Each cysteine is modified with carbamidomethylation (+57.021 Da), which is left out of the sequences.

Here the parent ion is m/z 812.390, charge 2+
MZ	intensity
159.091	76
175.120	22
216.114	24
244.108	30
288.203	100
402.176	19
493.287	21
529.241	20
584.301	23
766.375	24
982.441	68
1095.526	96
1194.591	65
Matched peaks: y1 +R 175.120, y2 +I 288.203, y6 766.375, y8 +SE 982.441, y9 +I 1095.526, y10 +V 1194.591, b5 529.241, int. GW-28 216.114, int. GW 244.108, imm(W) 159.091
Ranking:
1. GEGWVISESFEDIR | 0.90
Formula: C72H106N18O25; Calculated monoisotopic mass: 1622.7577 Da; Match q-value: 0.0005; Protein match: V-type proton ATPase subunit a (THAPSDRAFT_40728, B8C2N9); Location: 337-350; Observed mass: 1622.765 Da

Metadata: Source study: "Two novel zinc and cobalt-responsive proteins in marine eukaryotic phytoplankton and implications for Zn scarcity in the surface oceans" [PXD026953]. Recorded for this sample: organism: Thalassiosira pseudonana; strain: CCMP1335; material: whole cells; treatment: cobalt added (no zinc); time: log phase; medium: EDTA-buffered trace metal seawater medium. For digestion, trypsin was used. Mass spectrometer used: Q Exactive.